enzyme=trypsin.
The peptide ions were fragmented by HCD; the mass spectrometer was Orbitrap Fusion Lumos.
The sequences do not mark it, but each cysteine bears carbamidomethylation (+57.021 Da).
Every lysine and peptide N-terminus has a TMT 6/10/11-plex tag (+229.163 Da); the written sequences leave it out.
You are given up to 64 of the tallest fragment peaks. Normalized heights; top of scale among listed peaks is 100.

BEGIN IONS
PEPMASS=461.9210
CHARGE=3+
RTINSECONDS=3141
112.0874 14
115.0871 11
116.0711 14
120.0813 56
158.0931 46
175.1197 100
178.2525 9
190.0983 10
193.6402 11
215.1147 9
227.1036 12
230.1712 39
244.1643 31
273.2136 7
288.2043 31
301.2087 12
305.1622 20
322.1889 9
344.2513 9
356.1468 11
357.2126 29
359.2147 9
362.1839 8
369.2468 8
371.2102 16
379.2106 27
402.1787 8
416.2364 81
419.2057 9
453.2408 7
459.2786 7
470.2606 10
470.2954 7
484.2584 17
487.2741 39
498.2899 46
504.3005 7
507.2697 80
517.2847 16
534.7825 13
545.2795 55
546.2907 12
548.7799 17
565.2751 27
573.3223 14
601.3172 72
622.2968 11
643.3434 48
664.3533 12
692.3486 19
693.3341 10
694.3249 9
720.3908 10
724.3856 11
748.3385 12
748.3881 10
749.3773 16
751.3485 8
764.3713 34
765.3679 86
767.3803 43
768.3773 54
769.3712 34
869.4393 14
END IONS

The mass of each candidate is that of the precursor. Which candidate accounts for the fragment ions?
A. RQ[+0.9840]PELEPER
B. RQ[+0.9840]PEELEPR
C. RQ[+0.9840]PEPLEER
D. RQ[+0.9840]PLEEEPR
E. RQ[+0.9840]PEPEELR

The answer is E. The b and y ion matches total 5 for A, 5 for B, 6 for C, 3 for D and 9 for E.

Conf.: secure
Explained peaks:
mz,ion
112.09,immonium R-NH3
158.09,y1-NH3
175.12,y1
193.64,b1^2
230.17,cleaved tag
288.20,y2
356.15,Q[+0.9840]PE internal
371.21,b4^2
484.26,b6^2
498.29,b2-NH3
546.29,y4
548.78,b7^2
643.34,y5
724.39,b4-NH3
869.44,y7